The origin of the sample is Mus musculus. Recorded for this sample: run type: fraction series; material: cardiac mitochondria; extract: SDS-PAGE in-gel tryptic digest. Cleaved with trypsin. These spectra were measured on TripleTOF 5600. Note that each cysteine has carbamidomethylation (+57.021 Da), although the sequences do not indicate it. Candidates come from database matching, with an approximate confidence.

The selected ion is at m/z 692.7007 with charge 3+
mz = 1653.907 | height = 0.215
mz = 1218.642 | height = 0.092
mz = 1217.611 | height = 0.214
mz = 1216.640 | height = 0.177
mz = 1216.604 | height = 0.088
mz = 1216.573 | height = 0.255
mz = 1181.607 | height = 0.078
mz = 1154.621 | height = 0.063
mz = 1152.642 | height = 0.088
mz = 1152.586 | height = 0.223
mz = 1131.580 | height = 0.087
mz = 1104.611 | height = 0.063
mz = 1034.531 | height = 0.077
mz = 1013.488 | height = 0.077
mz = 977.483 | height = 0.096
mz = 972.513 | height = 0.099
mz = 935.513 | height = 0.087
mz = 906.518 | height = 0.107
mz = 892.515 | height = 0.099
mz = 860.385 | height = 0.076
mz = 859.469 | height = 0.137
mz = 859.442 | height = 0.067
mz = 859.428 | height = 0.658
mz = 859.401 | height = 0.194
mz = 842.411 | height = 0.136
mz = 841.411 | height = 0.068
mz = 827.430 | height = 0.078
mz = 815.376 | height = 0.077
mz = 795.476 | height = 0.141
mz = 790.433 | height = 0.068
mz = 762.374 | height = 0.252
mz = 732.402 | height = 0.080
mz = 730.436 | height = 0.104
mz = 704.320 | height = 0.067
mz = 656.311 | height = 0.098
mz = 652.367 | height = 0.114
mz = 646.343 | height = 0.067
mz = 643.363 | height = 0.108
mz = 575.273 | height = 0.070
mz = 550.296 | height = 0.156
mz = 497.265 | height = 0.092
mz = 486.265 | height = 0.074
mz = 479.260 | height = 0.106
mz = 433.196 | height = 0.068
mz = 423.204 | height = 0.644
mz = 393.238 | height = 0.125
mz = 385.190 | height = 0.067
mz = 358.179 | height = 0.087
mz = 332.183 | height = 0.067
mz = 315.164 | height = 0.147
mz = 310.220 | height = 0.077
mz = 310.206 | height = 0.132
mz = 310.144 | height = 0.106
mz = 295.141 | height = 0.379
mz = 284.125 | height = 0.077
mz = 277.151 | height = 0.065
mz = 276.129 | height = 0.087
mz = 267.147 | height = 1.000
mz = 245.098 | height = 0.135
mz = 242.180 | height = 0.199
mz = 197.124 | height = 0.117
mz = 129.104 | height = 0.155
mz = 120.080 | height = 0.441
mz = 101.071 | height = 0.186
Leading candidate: FFQPVLKPM(ox)LPPDAFQGK - firm
Modified residues: oxidation on M9 | Share of listed intensity explained: 51% | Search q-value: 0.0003 | Protein: 2,4-dienoyl-CoA reductase [(3E)-enoyl-CoA-producing], mitochondrial (Decr1, Q9CQ62) | Residues: 43-60 | Taxon: Mus musculus | Precursor neutral mass: 2075.080 Da | Order not fixed by the main ion series: P4-L6, P8-M9, P12-D13, F15-K18
Peaks accounted for:
mz,ion
479.26,y4
550.30,y5
762.37,y7
859.43,y8
972.51,y9
1216.60,y11
1653.91,y15
295.14,b2
423.20,b3
732.40,b6
1104.61,b9
315.16,y3-NH3
841.41,y8-H2O
842.41,y8-NH3
790.43,b14-H2O^2+
267.15,a2
284.13,internal PDA
358.18,internal PM(ox)L
101.07,imm(Q)
120.08,imm(F)